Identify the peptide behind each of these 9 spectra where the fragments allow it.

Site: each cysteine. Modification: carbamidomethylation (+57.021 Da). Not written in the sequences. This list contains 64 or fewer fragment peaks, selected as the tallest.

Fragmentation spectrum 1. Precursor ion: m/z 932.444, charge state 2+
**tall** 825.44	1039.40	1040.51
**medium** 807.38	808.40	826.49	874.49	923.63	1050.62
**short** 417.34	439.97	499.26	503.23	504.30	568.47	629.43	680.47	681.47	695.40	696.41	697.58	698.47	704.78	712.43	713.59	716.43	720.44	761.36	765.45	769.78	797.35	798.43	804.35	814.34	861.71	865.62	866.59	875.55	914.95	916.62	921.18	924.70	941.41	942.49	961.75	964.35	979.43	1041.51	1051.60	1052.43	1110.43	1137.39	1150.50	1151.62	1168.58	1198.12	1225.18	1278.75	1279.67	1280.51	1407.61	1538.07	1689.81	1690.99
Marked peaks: 417.34 = y3 | 814.34 = y6 | 1039.40 = y9 | 1168.58 = y10 | 568.47 = b6 | 696.41 = b7 | 825.44 = b8 | 979.43 = b10 | 1050.62 = b11 | 1689.81 = b16 | 629.43 = y5-H3PO4 | 716.43 = y6-H3PO4 | 941.41 = y9-H3PO4 | 1150.50 = y10-H2O | 1151.62 = y10-NH3 | 1279.67 = y11-NH3 | 1407.61 = y12-NH3 | 720.44 = y13-H3PO4++ | 807.38 = b8-H2O | 808.40 = b8-NH3 | 923.63 = precursor-H2O++ | 826.49 = b8 13C | 1040.51 = y9 13C | 1051.60 = b11 13C | 1280.51 = y11-NH3 13C | 1690.99 = b16 13C
Top hit: AAALLQQEPGAST[Phospho]ELER
Probability: 0.70
Alternatives: AAALLQQEPGAS[Phospho]TELER [0.30]
Too few site-determining ions to place the modification firmly.

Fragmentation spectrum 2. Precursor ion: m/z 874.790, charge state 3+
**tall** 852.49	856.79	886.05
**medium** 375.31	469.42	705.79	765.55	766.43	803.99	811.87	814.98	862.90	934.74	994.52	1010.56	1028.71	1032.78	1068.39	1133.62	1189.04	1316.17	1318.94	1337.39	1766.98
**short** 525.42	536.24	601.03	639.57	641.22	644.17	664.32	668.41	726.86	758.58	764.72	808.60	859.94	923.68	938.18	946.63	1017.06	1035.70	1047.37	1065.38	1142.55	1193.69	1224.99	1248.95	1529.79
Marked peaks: 375.31 = y3 | 852.49 = y8 | 923.68 = y9 | 994.52 = y10 | 639.57 = y13++ | 1028.71 = y21++ | 664.32 = b7 | 1529.79 = b16 | 765.55 = b16++ | 814.98 = b17++ | 886.05 = b19++ | 1032.78 = b22++ | 1189.04 = b25++ | 1224.99 = b26++ | 641.22 = y6-NH3 | 469.42 = b6-H3PO4
Top hit: AES[Phospho]GAAPAALLSEPLAVAAPPVLAEAR
Probability: 0.80
Alternatives: AESGAAPAALLS[Phospho]EPLAVAAPPVLAEAR [0.05]
Too few site-determining ions to place the modification firmly.

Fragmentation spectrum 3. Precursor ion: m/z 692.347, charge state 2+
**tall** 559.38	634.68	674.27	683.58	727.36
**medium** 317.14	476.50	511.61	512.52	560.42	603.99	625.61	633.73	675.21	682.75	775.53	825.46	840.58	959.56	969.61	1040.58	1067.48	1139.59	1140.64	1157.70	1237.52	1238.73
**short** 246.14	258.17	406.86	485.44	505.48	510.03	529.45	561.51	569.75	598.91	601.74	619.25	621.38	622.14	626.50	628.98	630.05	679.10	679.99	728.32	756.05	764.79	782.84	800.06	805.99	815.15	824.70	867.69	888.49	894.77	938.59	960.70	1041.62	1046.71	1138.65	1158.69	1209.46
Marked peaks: 246.14 = y2 | 317.14 = y3 | 559.38 = y5 | 674.27 = y6 | 775.53 = y7 | 888.49 = y8 | 959.56 = y9 | 1046.71 = y10 | 825.46 = b7 | 938.59 = b8 | 1067.48 = b9 | 1138.65 = b10 | 1237.52 = b11 | 727.36 = b7-H3PO4 | 840.58 = b8-H3PO4 | 969.61 = b9-H3PO4 | 485.44 = b9-H3PO4++ | 1040.58 = b10-H3PO4 | 1139.59 = b11-H3PO4 | 683.58 = precursor-H2O++ | 560.42 = y5 13C | 675.21 = y6 13C | 728.32 = b7-H3PO4 13C | 960.70 = y9 13C | 1041.62 = b10-H3PO4 13C | 1140.64 = b11-H3PO4 13C
Top hit: T[Phospho]RSALTDLEAVK
Probability: 0.70
Alternatives: TRS[Phospho]ALTDLEAVK [0.25]
Too few site-determining ions to place the modification firmly.

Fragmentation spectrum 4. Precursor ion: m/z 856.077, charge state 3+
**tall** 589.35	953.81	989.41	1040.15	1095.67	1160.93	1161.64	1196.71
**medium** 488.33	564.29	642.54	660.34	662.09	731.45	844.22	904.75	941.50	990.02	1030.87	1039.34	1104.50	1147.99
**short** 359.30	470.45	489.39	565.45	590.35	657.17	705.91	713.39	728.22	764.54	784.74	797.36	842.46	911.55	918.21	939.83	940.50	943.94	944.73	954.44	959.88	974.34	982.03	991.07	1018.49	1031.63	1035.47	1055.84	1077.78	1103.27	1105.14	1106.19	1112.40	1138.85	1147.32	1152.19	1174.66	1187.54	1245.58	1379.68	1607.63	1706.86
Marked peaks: 359.30 = y3 | 488.33 = y4 | 589.35 = y5 | 660.34 = y6 | 731.45 = y7 | 764.54 = y15++ | 1039.34 = b10 | 1379.68 = b14 | 1607.63 = b16 | 1706.86 = b17 | 953.81 = b19++ | 989.41 = b20++ | 1040.15 = b21++ | 1104.50 = b22++ | 1160.93 = b23++ | 1196.71 = b24++ | 713.39 = y7-H2O | 842.46 = y8-H2O | 943.94 = y18-H2O++ | 564.29 = b7-H3PO4 | 705.91 = b15-H3PO4++ | 940.50 = b20-H3PO4++ | 1030.87 = b21-H2O++ | 1095.67 = b22-H2O++ | 1152.19 = b23-H2O++ | 1147.99 = b24-H3PO4++ | 941.50 = b10-H3PO4 or y9-H2O | 489.39 = y4 13C | 565.45 = b7-H3PO4 13C | 590.35 = y5 13C
Top hit: AVS[Phospho]GPGLS[Phospho]PLPSGVEVVEAATELAR
Probability: 0.90
Matched intensity: 71%; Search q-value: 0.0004

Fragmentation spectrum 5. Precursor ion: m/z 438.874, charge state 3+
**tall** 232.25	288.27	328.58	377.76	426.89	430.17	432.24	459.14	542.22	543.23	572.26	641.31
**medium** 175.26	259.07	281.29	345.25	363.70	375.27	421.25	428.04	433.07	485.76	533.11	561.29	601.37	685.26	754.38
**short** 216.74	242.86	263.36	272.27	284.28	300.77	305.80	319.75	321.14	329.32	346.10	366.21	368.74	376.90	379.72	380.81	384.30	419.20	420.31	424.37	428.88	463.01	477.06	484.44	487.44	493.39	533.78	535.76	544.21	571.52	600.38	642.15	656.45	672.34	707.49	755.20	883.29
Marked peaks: 175.26 = y1 | 232.25 = y2 | 345.25 = y3 | 432.24 = y4 | 216.74 = y4++ | 561.29 = y5 | 281.29 = y5++ | 641.31 = b5 | 321.14 = b5++ | 754.38 = b6 | 377.76 = b6++ | 883.29 = b7 | 485.76 = b8++ | 542.22 = b9++ | 487.44 = y9-H2O++ | 543.23 = b5-H3PO4 | 368.74 = b6-H2O++ | 493.39 = b9-H3PO4++ | 433.07 = y4 13C | 544.21 = b5-H3PO4 13C | 642.15 = b5 13C | 755.20 = b6 13C
Top hit: S[Phospho]RTTDLESLGR
Probability: 0.55
Alternatives: SRT[Phospho]TDLESLGR [0.40]; SRTT[Phospho]DLESLGR [0.05]
Too few site-determining ions to place the modification firmly.

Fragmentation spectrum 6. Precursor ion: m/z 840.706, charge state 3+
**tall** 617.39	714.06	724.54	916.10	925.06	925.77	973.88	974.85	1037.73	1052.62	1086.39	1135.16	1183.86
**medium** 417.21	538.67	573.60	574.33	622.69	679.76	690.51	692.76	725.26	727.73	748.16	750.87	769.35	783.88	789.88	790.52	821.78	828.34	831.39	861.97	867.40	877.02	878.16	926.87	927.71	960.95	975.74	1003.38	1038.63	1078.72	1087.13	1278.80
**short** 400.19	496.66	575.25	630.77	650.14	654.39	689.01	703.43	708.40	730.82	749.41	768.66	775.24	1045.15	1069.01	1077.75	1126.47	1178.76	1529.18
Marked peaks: 417.21 = y3 | 690.51 = y6 | 538.67 = y9++ | 679.76 = y11++ | 496.66 = y12+++ | 828.34 = y14++ | 877.02 = y15++ | 925.77 = y16++ | 617.39 = y16+++ | 973.88 = y17++ | 1086.39 = y19++ | 1135.16 = y20++ | 1183.86 = y21++ | 821.78 = y22+++ | 574.33 = b6 | 916.10 = b17++ | 1052.62 = b20++ | 400.19 = y3-NH3 | 730.82 = y13-H3PO4++ | 654.39 = b7-NH3 | 714.06 = b14-H2O++ | 1003.38 = b20-H3PO4++ | 724.54 = y20-H3PO4+++ or y19+++ | 1037.73 = y18++ or y19-H3PO4++
Top hit: GPPPPQPPPPAEDS[Phospho]DRDSGEIRE
Probability: 0.75
Alternatives: GPPPPQPPPPAEDSDRDS[Phospho]GEIRE [0.20]
Too few site-determining ions to place the modification firmly.

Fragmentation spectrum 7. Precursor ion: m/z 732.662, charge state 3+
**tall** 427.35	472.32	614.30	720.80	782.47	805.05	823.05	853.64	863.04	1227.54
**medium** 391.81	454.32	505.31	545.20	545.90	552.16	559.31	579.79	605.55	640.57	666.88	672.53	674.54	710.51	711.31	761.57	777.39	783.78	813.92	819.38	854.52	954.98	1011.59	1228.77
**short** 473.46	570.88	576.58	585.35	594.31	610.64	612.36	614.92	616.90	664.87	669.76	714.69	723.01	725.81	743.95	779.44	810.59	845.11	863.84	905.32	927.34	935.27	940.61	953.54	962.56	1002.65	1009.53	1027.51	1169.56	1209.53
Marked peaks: 559.31 = y5 | 777.39 = y7 | 905.32 = y9 | 1169.56 = y11 | 585.35 = y11++ | 672.53 = y13++ | 927.34 = y19++ | 711.31 = b7 | 782.47 = b8 | 391.81 = b8++ | 853.64 = b9 | 427.35 = b9++ | 940.61 = b10 | 1027.51 = b11 | 710.51 = b15++ | 783.78 = b16++ | 819.38 = b17++ | 954.98 = b20++ | 579.79 = y12-H3PO4++ | 1009.53 = b11-H2O | 505.31 = b11-H2O++ | 962.56 = b21-H3PO4++ | 1002.65 = b21-H2O++ | 454.32 = y4-H2O or b4-H2O | 472.32 = y4 or b4 | 612.36 = y6-H2O or a6 | 813.92 = b18-H3PO4++ or y18-H3PO4++ | 863.04 = y18++ or b18++ | 1011.59 = b21++ or y21-H2O++ | 854.52 = b9 13C
Top hit: RGEEPAAAASSPS[Phospho]GAM[Oxidation]ASPSLR
Probability: 0.50
Alternatives: RGEEPAAAASS[Phospho]PSGAM[Oxidation]ASPSLR [0.50]
Too few site-determining ions to place the modification firmly.

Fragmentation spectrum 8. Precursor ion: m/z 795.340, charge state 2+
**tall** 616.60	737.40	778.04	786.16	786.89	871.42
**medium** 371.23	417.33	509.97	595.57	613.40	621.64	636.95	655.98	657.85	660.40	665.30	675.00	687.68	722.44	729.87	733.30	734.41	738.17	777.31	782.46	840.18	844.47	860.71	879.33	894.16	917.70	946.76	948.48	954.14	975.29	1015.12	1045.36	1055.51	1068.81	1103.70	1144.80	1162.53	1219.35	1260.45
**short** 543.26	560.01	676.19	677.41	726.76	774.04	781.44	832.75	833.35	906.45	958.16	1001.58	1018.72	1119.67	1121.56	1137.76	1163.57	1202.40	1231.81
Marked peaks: 371.23 = y3 | 613.40 = y6 | 871.42 = y10 | 509.97 = y11++ | 1162.53 = y13 | 833.35 = b8 | 1219.35 = b13 | 616.60 = y14-H3PO4++ | 879.33 = b10-H3PO4 | 1121.56 = b13-H3PO4 | 1202.40 = b13-NH3 | 665.30 = y14++ or y15-H3PO4++ | 786.16 = precursor-H2O++ | 1163.57 = y13 13C
Top hit: YPS[Phospho]SGFGGGSGGQPVR
Probability: 0.75
Alternatives: YPSS[Phospho]GFGGGSGGQPVR [0.20]
Too few site-determining ions to place the modification firmly.

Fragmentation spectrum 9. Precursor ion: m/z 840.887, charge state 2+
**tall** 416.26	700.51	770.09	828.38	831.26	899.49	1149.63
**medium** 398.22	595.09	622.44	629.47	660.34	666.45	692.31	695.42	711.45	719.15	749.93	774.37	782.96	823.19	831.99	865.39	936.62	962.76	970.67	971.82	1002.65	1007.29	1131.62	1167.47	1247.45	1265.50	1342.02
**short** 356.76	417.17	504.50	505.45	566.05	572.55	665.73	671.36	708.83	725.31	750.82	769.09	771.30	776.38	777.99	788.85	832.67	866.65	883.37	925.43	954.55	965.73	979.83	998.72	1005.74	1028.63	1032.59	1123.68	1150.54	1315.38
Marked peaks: 416.26 = y4 | 572.55 = y6 | 629.47 = y7 | 700.51 = y8 | 828.38 = y10 | 899.49 = y11 | 970.67 = y12 | 711.45 = b8 | 1265.50 = b16 | 398.22 = y4-H2O | 1123.68 = y14-NH3 | 883.37 = b12-H3PO4 | 954.55 = b13-H3PO4 | 831.99 = precursor-H2O++ | 417.17 = y4 13C | 971.82 = y12 13C
Top hit: T[Phospho]SAGGSGLAAGAAGGVPGSR
Probability: 0.50
Alternatives: TS[Phospho]AGGSGLAAGAAGGVPGSR [0.40]; TSAGGS[Phospho]GLAAGAAGGVPGSR [0.05]
Too few site-determining ions to place the modification firmly.

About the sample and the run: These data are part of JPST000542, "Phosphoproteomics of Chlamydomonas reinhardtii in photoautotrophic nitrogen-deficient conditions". The study asks which phosphorylation events depend on the kinase TAR1 in Chlamydomonas reinhardtii under photoautotrophic nitrogen-deficient conditions with air containing 5% CO2. Wild type, the tar1-1 mutant and a third line (C1, probably a complemented line) were sampled at 0, 0.5 and 6 h, with four replicates each, for phosphoproteomics. Phosphopeptide-enriched digests of Chlamydomonas cells analysed by LC-MS/MS on an LTQ Orbitrap. Enzyme: trypsin. Spectra were acquired on LTQ Orbitrap. Fragment m/z values are accurate only to about 0.5.